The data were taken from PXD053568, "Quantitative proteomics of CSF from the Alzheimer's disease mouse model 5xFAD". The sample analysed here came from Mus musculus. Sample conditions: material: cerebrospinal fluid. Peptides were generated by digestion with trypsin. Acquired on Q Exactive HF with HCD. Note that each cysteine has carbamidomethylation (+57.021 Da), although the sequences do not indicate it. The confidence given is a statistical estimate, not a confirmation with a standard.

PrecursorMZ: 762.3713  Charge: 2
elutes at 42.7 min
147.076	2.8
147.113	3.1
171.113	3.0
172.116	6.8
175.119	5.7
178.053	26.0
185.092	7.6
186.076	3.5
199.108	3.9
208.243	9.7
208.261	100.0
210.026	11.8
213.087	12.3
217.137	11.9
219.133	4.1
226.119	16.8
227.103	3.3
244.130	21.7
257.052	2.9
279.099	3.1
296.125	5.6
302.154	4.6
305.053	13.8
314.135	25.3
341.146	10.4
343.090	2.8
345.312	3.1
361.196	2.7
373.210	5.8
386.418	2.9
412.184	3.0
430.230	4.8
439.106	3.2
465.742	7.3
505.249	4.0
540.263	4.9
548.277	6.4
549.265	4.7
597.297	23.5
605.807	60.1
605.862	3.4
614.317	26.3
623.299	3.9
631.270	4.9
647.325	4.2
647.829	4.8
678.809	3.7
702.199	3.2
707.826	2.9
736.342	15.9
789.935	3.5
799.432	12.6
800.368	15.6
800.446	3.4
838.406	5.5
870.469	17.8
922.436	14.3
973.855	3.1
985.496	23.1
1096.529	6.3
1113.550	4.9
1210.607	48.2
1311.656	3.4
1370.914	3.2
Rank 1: DPTPQDAGKPSGPGSI
Confidence in the match: 99%
Elemental formula: C64H102N18O25; Theoretical neutral mass: 1522.7264 Da; Error: +1.1 ppm; Share of listed intensity explained: 49%; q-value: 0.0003; Protein's organism: Mus musculus; Residues the ladder does not order: D1-P2, G8-K9, P10-S11, P13-G14, S15-I16
Peaks accounted for: 219.133 (y2); 373.210 (y4); 430.230 (y5); 614.317 (y7); 799.432 (y9); 870.469 (y10); 985.496 (y11); 1113.550 (y12); 1210.607 (y13); 605.807 (y13++); 1311.656 (y14); 213.087 (b2); 314.135 (b3); 1096.529 (y12-NH3); 548.277 (y12-H2O++); 597.297 (y13-NH3++); 647.325 (y14-H2O++); 296.125 (b3-H2O); 185.092 (a2); 171.113 (int. PT-CO); 199.108 (int. PT); 226.119 (int. PQ); 341.146 (int. PQD); 412.184 (int. PQDA); 647.829 (y14-H2O++ isotope)